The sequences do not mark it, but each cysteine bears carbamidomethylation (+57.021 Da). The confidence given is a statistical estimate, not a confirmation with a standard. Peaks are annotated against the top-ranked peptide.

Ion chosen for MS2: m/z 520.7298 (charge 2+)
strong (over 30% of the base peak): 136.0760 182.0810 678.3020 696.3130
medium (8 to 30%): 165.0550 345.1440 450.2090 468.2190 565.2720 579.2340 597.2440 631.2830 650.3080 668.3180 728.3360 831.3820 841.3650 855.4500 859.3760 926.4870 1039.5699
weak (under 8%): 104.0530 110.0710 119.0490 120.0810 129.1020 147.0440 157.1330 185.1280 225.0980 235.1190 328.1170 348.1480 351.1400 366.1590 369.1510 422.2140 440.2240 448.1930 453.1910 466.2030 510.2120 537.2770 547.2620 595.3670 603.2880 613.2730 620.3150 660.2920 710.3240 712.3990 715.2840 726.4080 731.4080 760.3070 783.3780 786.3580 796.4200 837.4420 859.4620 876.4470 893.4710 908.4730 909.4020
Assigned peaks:
immonium M 104.0530
immonium H 110.0710
immonium Y 136.0760
y1 182.0810
HS internal 225.0980
PH internal 235.1190
y2 345.1440
b3-18 348.1480
b3 366.1590
HSGS internal 369.1510
b4 453.1910
PHSGS internal 466.2030
b5 510.2120
PHSGSV internal 565.2720
b6-18 579.2340
b6 597.2440
a7 668.3180
b7-18 678.3020
b7 696.3130
a8 831.3820
b8-18 841.3650
b8 859.3760
y8 909.4020
Leading candidate: MPHSGSVYY
Reliability: near certain
Molecular formula: C47H65N11O14S
Precursor error: +1.7 ppm
Share of listed intensity explained: 64%
Source protein: Nuclear receptor subfamily 4 group A member 2 (NR4A2, P43354)
Protein positions: 114-122
Neutral mass: 1039.445 Da

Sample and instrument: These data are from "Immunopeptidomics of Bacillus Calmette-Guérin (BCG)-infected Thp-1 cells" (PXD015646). Experimental condition: organism: Homo sapiens infected with Mycobacterium bovis BCG; strain: THP-1; material: macrophage-like cells (PMA-differentiated); treatment: infection with BCG-GFP; extract: HLA class I-bound peptides (W6/32 immunoprecipitation); fraction: pooled odd HPLC fractions. Which protease was used? None; the peptides were measured undigested. The mass spectrometer used for acquisition was Orbitrap Fusion Lumos.